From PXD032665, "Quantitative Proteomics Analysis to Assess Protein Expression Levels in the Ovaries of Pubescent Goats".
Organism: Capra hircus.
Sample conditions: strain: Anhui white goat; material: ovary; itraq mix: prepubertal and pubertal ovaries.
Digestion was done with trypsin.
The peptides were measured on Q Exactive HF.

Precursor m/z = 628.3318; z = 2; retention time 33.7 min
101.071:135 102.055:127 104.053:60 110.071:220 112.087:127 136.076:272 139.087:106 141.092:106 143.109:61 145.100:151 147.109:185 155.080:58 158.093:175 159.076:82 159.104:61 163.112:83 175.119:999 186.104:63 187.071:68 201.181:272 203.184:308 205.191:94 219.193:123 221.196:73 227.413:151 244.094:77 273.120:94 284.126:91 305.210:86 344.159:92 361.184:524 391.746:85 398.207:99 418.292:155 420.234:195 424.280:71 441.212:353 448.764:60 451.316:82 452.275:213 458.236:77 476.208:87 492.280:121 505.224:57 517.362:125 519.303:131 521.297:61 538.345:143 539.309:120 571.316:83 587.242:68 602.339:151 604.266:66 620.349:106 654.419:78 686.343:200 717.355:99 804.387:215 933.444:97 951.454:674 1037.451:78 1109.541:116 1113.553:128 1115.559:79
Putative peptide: [+304.2054]-FSIQDADR
Confidence: almost certain
Precursor error: -1.6 ppm
Share of listed intensity explained: 34%
Cleavages seen: 6 of 7
From protein: Phospholipid scramblase (PLSCR3, A0A8C2Y3W9)
Observed mass: 1254.649 Da
Residues whose order the peaks leave open: A6-D7
Peak identities:
175.119	y(1)+
361.184	y(3)+
476.208	y(4)+
604.266	y(5)+
717.355	y(6)+
804.387	y(7)+
452.275	b(1)+
539.309	b(2)+
158.093	y(1)-NH3+
273.120	y(2)-NH3+
344.159	y(3)-NH3+
587.242	y(5)-NH3+
521.297	b(2)-H2O+
424.280	a(1)+
101.071	Imm-Q
112.087	Imm-R-NH3
305.210	tag ion